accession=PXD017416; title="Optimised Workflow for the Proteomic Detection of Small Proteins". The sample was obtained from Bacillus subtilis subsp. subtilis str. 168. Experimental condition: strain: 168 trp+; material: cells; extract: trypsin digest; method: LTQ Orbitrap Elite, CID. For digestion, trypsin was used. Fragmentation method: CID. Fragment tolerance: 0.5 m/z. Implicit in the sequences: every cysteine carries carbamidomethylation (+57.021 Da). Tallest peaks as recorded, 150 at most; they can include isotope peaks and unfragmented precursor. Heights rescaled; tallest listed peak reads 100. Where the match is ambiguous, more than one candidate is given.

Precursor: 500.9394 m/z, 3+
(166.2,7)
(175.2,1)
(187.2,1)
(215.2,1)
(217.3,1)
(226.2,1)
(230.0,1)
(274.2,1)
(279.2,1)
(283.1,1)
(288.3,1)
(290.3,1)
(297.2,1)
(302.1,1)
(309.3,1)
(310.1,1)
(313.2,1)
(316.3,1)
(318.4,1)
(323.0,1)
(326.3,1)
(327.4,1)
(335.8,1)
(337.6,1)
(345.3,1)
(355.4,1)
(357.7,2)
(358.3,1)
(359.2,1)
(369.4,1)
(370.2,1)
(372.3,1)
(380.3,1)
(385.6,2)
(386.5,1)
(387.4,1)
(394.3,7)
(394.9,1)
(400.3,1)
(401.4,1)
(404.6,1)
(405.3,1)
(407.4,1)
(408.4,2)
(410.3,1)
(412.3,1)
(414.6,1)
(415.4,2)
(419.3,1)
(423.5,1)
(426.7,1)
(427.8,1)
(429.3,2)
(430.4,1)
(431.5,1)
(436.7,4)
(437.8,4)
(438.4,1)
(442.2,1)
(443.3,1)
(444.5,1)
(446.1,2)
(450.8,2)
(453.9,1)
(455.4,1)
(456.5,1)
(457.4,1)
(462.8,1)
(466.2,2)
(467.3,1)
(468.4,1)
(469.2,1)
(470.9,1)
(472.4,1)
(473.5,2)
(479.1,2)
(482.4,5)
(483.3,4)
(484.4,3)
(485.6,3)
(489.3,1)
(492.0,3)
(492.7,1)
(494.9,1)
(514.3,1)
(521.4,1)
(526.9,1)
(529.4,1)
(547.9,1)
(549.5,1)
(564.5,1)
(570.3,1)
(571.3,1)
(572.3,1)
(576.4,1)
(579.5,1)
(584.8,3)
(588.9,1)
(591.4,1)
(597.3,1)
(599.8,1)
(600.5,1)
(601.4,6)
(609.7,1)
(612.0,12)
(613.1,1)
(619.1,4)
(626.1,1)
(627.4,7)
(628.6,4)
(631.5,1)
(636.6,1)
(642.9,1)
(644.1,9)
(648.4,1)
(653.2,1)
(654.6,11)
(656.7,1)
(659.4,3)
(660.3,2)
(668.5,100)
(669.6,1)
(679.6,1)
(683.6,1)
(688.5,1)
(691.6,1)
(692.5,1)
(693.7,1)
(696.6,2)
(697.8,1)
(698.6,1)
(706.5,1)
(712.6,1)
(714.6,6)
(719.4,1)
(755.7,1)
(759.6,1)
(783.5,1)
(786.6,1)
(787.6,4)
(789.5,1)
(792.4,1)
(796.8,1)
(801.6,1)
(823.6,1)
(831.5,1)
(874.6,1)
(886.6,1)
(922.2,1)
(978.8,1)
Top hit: VPLFGICLGHQLF (prob. 0.99)
Modified residues: only the fixed ones; Chemical formula: C72H109N17O16S; Error: +0.3 ppm; Explained intensity: 53%; Cleavages seen: 5 of 12; Observed mass: 1499.796 Da; Residues the ladder does not order: V1-I6, G9-Q11
Fragment ions: 166.2 (y1 +F) | 601.4 (y5) | 714.6 (y6 +L) | 357.7 (y6^2+) | 437.8 (y7^2+ +C) | 627.4 (b6) | 787.6 (b7 +C) | 394.3 (b7^2+) | 450.8 (b8^2+ +L) | 612.0 (b11^2+ +GHQ) | 668.5 (b12^2+ +L) | 644.1 (y11-H2O^2+)